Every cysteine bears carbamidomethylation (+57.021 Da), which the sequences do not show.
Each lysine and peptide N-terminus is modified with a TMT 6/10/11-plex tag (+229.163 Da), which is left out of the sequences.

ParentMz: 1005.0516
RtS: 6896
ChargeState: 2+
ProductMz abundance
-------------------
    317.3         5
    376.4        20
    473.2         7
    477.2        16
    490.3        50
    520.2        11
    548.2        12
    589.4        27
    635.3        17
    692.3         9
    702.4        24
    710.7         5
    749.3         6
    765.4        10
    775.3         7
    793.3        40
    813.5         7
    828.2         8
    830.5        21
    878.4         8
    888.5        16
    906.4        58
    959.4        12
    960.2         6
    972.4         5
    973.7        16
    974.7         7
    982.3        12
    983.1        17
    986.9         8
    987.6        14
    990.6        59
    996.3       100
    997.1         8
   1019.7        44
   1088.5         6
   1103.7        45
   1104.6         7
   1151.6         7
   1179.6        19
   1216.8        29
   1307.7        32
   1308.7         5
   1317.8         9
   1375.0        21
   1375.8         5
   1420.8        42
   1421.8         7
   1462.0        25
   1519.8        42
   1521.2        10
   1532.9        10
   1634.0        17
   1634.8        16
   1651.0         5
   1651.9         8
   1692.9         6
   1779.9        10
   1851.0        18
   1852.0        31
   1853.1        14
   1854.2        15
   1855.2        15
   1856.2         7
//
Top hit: SCASGTLLCQLVNK (confidence 0.99)
Modified residues: only the fixed ones
Precursor error: +1.8 ppm
Bonds covered: 13 of 13
Protein: Calponin-homology (CH) domain-containing protein (PAPYR_2398, A0ABQ8UUW7)
Protein's organism: Paratrimastix pyriformis
Neutral mass: 2008.089 Da
Order not shown by the fragments: none
Explained peaks: 376.4 -> y1 | 490.3 -> y2 | 589.4 -> y3 | 702.4 -> y4 | 830.5 -> y5 | 990.6 -> y6 | 1103.7 -> y7 | 1216.8 -> y8 | 1317.8 -> y9 | 1375.0 -> y10 | 1462.0 -> y11 | 1532.9 -> y12 | 1692.9 -> y13 | 317.3 -> b1 | 477.2 -> b2 | 548.2 -> b3 | 635.3 -> b4 | 692.3 -> b5 | 793.3 -> b6 | 906.4 -> b7 | 1019.7 -> b8 | 1179.6 -> b9 | 1307.7 -> b10 | 1420.8 -> b11 | 1519.8 -> b12 | 1634.0 -> b13 | 473.2 -> y2-NH3 | 813.5 -> y5-NH3 | 973.7 -> y6-NH3 | 775.3 -> b6-H2O | 888.5 -> b7-H2O | 520.2 -> a3 | 765.4 -> a6 | 878.4 -> a7 | 1151.6 -> a9 | 996.3 -> p-H2O²⁺ | 974.7 -> y6-NH3 13C | 1104.6 -> y7 13C | 1308.7 -> b10 13C | 1375.8 -> y10 13C | 1421.8 -> b11 13C | 1634.8 -> b13 13C

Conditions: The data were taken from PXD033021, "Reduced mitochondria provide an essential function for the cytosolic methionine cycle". The sample originates from Paratrimastix pyriformis. Experimental condition: material: cells; tmt channels: differential centrifugation subcellular fractions (LOPIT). Proteolysis was carried out with trypsin. MS2 spectra: CID, acquired on Orbitrap Fusion. Low-resolution MS/MS; allow 0.5 m/z on fragment masses.